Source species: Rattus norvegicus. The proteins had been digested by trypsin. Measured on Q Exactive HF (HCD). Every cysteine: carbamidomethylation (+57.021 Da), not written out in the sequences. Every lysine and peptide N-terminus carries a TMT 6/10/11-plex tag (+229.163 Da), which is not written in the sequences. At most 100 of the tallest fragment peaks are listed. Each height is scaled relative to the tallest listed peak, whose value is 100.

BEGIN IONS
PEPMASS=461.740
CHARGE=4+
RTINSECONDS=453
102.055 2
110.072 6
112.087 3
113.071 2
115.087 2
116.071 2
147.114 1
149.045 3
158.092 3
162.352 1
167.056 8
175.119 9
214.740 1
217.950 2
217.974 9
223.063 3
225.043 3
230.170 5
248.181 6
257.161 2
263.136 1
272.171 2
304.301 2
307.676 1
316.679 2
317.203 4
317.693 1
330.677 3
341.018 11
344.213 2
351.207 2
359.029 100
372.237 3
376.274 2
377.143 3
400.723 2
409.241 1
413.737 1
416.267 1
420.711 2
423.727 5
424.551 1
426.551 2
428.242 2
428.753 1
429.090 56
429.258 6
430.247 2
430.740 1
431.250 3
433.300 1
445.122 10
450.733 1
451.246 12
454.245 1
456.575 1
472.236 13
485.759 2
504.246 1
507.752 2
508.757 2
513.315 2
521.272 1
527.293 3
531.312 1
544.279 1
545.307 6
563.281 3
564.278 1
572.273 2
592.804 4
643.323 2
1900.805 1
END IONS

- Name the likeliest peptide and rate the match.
  NCRPAN[Deamidated]AERPTTAR (prob. 99%)

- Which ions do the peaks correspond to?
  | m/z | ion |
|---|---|
| 472.236 | b6++ |
| 451.246 | y8++ |
| 175.119 | y1 |
| 545.307 | y5 |
| 230.170 | tag ion |
| 592.804 | y11++ |
| 527.293 | y5-H2O |
| 112.087 | Imm-R-NH3 |
| 330.677 | b3++ |
| 158.092 | y1-NH3 |
| 430.247 | y4-H2O |
| 508.757 | y9++ |
| 572.273 | b8++ |
| 102.055 | Imm-E |
| 351.207 | y6++ |
| 344.213 | b1 |
| 507.752 | b7++ |
| 643.323 | b3-NH3 |
| 504.246 | b2 |
| 544.279 | y10++ |

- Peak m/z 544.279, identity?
  The m/z 544.279 peak is y10++, meaning the last 10 residues (ANAERPTTAR), charge 2+.

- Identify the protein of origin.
  U3 small nucleolar RNA-associated protein 18 homolog (Utp18, A0A8I5ZPJ9), residues 323 to 336.

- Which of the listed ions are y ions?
  y1, y5, y6, y8, y9, y10 and y11.

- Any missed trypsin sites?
  It has none.